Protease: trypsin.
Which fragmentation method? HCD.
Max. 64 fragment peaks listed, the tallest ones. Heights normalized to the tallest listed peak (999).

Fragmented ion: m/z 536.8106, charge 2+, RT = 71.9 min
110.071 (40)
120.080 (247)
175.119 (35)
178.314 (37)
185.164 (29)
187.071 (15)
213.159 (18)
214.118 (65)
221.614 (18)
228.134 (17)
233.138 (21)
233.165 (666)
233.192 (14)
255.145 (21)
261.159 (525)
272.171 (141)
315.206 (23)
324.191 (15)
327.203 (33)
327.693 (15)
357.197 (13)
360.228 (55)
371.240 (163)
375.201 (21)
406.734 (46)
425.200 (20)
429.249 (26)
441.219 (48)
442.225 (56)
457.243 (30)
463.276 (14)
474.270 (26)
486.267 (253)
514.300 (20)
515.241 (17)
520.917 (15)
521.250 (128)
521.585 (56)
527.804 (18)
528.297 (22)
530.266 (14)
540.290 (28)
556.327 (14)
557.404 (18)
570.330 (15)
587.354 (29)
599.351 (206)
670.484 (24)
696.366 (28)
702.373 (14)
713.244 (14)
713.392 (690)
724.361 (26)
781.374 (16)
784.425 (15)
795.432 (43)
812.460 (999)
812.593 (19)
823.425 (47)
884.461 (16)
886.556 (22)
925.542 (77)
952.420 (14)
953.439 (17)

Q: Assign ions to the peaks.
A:
m/z 175.12: y1
m/z 272.17: y2
m/z 371.24: y3
m/z 486.27: y4
m/z 599.35: y5
m/z 713.39: y6
m/z 357.20: y6^2
m/z 812.46: y7
m/z 406.73: y7^2
m/z 925.54: y8
m/z 463.28: y8^2
m/z 261.16: b2
m/z 360.23: b3
m/z 474.27: b4
m/z 587.35: b5
m/z 255.15: y2-NH3
m/z 696.37: y6-NH3
m/z 795.43: y7-NH3
m/z 457.24: b4-NH3
m/z 570.33: b5-NH3
m/z 784.43: b7-NH3
m/z 233.17: a2
m/z 527.80: prec-H2O^2
m/z 528.30: prec-NH3^2
m/z 185.16: internal LV-CO
m/z 213.16: internal LV
m/z 214.12: internal VN
m/z 228.13: internal NL
m/z 327.20: internal LVN
m/z 120.08: F immonium

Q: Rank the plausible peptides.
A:
1) FLVNLDVPR (99%)

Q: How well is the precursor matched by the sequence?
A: Against the calculated m/z of 536.8111, the error is -1.0 ppm.

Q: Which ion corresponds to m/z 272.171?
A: m/z 272.171 is due to y2, that is, the last 2 residues (PR), charge 1+.

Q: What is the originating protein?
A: hydroxyacid-oxoacid transhydrogenase (Rt10032_c07g3046, A0A511KF75, Rhodotorula toruloides), residues 466 to 474; number of other genes with the same peptide: 2.